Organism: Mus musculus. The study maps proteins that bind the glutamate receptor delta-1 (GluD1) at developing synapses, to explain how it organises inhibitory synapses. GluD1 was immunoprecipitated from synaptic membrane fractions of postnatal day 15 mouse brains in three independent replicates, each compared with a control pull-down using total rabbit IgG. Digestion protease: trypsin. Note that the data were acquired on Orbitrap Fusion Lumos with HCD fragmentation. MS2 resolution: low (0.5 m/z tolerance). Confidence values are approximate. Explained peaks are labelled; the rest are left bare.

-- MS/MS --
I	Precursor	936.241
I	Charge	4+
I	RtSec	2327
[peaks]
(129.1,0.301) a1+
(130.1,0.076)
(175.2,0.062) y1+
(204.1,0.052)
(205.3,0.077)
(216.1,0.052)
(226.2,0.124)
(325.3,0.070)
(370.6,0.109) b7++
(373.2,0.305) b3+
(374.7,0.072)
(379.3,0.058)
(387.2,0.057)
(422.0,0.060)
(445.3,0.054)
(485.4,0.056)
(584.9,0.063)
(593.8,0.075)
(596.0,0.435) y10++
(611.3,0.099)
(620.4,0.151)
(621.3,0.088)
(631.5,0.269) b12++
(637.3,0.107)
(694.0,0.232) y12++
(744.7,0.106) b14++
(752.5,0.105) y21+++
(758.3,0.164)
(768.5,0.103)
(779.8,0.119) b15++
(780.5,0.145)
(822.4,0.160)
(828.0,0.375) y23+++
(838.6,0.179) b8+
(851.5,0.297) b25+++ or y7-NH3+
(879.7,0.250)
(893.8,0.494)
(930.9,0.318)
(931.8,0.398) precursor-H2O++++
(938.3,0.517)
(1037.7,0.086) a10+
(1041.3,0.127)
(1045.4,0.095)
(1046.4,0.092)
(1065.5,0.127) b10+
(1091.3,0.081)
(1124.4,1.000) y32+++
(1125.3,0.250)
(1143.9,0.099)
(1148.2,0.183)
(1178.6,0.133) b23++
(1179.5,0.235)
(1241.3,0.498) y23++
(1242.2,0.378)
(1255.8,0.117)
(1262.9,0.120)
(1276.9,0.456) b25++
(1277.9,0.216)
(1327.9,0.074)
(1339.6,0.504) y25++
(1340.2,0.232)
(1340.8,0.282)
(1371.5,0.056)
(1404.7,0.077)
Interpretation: RTDPATPVVKPVPEAPKGGEAEEPVPKPYSQDLSR
Posterior probability: 90%
Runners-up: none
Mods: none
Elemental formula: C165H265N45O54
Theoretical neutral mass: 3740.9374 Da
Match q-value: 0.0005
From protein: Protein bassoon (Bsn, O88737)
Protein positions: 654-688
Neutral mass: 3740.935 Da
Stretches of unproven order: R1-D3, P4-P7, V9-K10, P11-V12, P13-E14, P16-E23, P24-V25, P26-S34